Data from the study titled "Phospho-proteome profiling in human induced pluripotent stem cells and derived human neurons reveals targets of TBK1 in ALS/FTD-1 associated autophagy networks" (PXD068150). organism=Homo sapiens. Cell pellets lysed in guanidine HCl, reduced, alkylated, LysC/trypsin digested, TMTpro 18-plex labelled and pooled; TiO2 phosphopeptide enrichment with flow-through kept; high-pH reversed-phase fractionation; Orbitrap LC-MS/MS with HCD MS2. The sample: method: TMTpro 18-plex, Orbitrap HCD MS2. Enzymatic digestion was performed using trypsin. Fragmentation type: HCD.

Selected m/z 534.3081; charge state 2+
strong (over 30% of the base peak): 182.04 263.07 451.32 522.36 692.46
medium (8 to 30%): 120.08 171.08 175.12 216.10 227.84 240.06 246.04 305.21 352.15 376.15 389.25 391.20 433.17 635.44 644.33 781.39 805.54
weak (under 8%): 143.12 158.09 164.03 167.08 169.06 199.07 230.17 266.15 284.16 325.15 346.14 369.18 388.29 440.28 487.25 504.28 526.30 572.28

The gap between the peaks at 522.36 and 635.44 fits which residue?
The difference is 113.08, which corresponds to leucine or isoleucine (L/I), residue mass 113.08.

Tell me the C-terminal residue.
Lysine, i.e. K.

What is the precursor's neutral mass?
The neutral mass is 1066.602 Da, from (m/z − 1.00728) × 2.

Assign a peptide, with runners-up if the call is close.
- DM[Oxidation]IGIAK[TMTpro]: 0.99

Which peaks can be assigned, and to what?
b2-CH4SO (199.07) | b2 (263.07) | intact tag (305.21) | b4-CH4SO (369.18) | b3 (376.15) | b4 (433.17) | y1 (451.32) | y2 (522.36) | y3 (635.44) | y4 (692.46) | y5 (805.54)

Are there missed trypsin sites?
Zero missed sites.

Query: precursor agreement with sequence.
The deviation from the calculated m/z of 534.3081 is -0.1 ppm.

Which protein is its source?
ATP-dependent RNA helicase DDX42 (DDX42, Q86XP3), residues 292 to 298.

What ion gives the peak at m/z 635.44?
The ion at m/z 635.44 is y3, corresponding to the last 3 residues (IAK), charge 1+.